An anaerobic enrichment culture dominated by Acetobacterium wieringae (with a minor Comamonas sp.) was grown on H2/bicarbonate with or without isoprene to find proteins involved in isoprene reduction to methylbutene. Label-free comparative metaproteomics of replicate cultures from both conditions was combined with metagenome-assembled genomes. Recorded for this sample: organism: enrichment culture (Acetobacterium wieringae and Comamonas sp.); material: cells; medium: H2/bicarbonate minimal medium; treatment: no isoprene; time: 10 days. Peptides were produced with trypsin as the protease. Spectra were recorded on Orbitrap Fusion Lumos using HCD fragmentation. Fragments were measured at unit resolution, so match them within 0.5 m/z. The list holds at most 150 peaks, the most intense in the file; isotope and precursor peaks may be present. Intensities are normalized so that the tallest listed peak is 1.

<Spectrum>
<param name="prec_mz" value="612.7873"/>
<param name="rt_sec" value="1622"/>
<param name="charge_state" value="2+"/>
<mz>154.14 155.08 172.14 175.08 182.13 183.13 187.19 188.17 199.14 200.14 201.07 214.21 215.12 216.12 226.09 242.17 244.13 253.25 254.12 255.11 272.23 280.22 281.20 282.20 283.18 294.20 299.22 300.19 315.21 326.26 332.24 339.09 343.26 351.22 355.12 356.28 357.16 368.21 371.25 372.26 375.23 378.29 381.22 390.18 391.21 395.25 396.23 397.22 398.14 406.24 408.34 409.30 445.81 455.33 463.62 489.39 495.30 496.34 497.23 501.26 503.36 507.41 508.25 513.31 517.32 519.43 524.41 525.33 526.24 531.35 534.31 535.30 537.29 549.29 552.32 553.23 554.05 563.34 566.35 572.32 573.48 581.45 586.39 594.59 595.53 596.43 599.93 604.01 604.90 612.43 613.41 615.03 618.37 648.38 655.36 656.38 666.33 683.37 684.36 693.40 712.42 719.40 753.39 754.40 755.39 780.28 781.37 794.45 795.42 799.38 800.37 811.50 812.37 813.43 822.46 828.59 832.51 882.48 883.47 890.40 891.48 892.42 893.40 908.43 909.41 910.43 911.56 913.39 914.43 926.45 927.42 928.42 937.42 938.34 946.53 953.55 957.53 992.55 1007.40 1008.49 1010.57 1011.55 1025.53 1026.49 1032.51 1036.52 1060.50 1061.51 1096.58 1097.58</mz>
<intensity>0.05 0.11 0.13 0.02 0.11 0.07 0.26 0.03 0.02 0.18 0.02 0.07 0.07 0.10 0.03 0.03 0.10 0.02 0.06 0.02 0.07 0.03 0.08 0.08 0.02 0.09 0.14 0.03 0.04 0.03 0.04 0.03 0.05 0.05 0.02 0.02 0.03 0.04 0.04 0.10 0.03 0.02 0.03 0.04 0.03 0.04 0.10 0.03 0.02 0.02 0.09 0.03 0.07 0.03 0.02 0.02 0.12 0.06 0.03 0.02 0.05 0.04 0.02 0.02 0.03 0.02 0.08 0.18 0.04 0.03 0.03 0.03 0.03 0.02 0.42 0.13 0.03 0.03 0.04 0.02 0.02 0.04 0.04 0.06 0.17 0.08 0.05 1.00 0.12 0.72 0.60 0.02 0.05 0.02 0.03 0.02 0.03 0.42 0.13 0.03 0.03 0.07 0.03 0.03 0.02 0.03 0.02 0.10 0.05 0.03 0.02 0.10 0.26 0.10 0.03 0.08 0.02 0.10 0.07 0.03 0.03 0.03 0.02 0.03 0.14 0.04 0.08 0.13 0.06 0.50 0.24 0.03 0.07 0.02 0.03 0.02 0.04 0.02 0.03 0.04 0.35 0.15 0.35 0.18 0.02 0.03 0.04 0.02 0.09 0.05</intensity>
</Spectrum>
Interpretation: QAVNEMGSNFK [0.99]
PTMs: none | Formula: C51H81N15O18S | Calculated mass: 1223.5605 Da | Precursor error: -0.3 ppm | Matched intensity: 47% | Backbone bonds with an ion: 9 of 10 | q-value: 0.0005 | Order taken from the database: F10-K11
Ions assigned: 604.01 is p-H2O++, 926.45 is y8+, 552.32 is y5+, 683.37 is y6+, 1025.53 is y9+, 812.37 is y7+, 927.42 is y8+ isotope, 1026.49 is y9+ isotope, 200.14 is b2+, 525.33 is b5-NH3+, 909.41 is y8-NH3+, 299.22 is b3+, 684.36 is y6+ isotope, 172.14 is a2+, 553.23 is y5+ isotope, 913.39 is b9-H2O+, 495.30 is y4+, 182.13 is b2-H2O+, 813.43 is y7+ isotope, 396.23 is b4-NH3+, 294.20 is y2+, 1096.58 is y10+, 408.34 is y3+, 282.20 is b3-NH3+, 281.20 is b3-H2O+, 1097.58 is y10+ isotope, 1060.50 is b10-H2O+, 1008.49 is y9-NH3+, 526.24 is b5-NH3+ isotope, 910.43 is y8-NH3+ isotope, 395.25 is b4-H2O+, 799.38 is b8-H2O+, 712.42 is b7-H2O+, 397.22 is b4-NH3+ isotope, 655.36 is b6-H2O+, 908.43 is y8-H2O+, 666.33 is y6-NH3+, 534.31 is y5-H2O+, 409.30 is y3+ isotope